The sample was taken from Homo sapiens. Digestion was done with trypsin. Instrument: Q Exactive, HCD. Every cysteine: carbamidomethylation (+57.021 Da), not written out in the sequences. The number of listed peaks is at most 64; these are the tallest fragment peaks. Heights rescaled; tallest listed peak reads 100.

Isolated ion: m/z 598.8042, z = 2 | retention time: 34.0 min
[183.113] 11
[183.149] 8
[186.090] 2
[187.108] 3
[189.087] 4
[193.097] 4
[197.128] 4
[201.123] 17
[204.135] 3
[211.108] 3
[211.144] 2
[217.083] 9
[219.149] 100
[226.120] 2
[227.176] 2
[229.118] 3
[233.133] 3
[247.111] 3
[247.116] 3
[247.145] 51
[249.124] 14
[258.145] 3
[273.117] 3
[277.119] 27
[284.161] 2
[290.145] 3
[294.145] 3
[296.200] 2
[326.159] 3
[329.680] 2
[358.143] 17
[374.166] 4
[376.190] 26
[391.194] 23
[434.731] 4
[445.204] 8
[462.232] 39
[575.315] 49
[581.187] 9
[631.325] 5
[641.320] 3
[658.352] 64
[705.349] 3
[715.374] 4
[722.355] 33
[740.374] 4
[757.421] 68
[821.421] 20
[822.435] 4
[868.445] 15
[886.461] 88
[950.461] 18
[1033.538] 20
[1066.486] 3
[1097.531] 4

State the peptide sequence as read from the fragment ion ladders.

The precursor at m/z 598.8042 with charge 2+ has a neutral mass of 1195.594 Da.

y ladder as read from the C-terminus, with water plus a proton (19.018) as the base:
y2 290.145: +271.127 = possibly D + R
y3 391.194: +101.049 = T
y4 462.232: +71.038 = A
y5 575.315: +113.083 = L/I
y6 722.355: +147.040 = M(+15.99)
y7 821.421: +99.066 = V
y8 950.461: +129.040 = E
y9 1097.531: +147.070 = F
From the last y ion to the intact peptide (MH+): 99.07 = V

Beginning at a proton (1.007), read the b ions from the N-terminus:
b2 247.145: +246.138 = possibly F + V
b3 376.190: +129.045 = E

These singly charged ions give only part of the sequence: VFEVM[+15.9949]LAT[271.127 Da]. I and L are not distinguished.

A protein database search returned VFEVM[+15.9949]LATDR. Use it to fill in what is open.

The gap of 271.127 is DR, calculated 271.128.
Peptide mass: 1195.591 Da (calculated).

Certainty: 99%
Interpreted peaks: 189.087 = internal TD-CO; 201.123 = internal EV-CO; 211.108 = internal EV-H2O; 217.083 = internal TD; 219.149 = a2; 229.118 = internal EV; 247.111 = internal VM[+15.9949]; 247.145 = b2; 249.124 = internal FE-CO; 273.117 = y2-NH3; 277.119 = internal FE; 290.145 = y2; 374.166 = y3-NH3; 376.190 = b3; 391.194 = y3; 445.204 = y4-NH3; 462.232 = y4; 575.315 = y5; 658.352 = y6-CH4SO; 722.355 = y6; 757.421 = y7-CH4SO; 821.421 = y7; 886.461 = y8-CH4SO; 950.461 = y8; 1033.538 = y9-CH4SO; 1097.531 = y9